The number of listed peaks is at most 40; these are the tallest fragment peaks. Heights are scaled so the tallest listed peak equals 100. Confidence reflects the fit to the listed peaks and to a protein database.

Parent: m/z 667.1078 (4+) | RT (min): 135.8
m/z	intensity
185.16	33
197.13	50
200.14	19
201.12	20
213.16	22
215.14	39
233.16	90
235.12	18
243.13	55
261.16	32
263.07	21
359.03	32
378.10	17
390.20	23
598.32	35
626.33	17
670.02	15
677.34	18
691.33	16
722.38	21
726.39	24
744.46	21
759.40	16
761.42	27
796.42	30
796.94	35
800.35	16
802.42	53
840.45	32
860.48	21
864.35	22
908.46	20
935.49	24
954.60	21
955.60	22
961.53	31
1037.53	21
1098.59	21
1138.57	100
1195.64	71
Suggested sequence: FLEVLGHYNPTAKPHTVTIEKDR - 0.90
Modifications: none
Calculated mass: 2664.4024 Da
Error: -0.1 ppm
Intensity explained: 62%
Taxon: Chlorobaculum tepidum
Measured neutral mass: 2664.402 Da
Assigned peaks:
185.16	33	int. VL-CO
197.13	50	int. TI-H2O
200.14	19	int. AK
201.12	20	int. TV
213.16	22	int. VL
215.14	39	int. TI
233.16	90	a2
235.12	18	int. PH
243.13	55	int. LE
261.16	32	b2
263.07	21	?
359.03	32	?
378.10	17	?
390.20	23	b3
598.32	35	y10++
626.33	17	?
670.02	15	?
677.34	18	?
691.33	16	?
722.38	21	?
726.39	24	y19+++
744.46	21	?
759.40	16	y20+++
761.42	27	y6
796.42	30	?
796.94	35	y14++
800.35	16	?
802.42	53	y21+++
840.45	32	?
860.48	21	y7
864.35	22	?
908.46	20	?
935.49	24	y16++
954.60	21	?
955.60	22	?
961.53	31	y8
1037.53	21	?
1098.59	21	y9
1138.57	100	?
1195.64	71	y10

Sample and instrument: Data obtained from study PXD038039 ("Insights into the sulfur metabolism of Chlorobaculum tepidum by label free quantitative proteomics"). Taxonomy: Chlorobaculum tepidum TLS. Conditions of this sample: material: whole cell lysate; time: 40 hours post incubation. Protease: trypsin. Acquired with HCD fragmentation.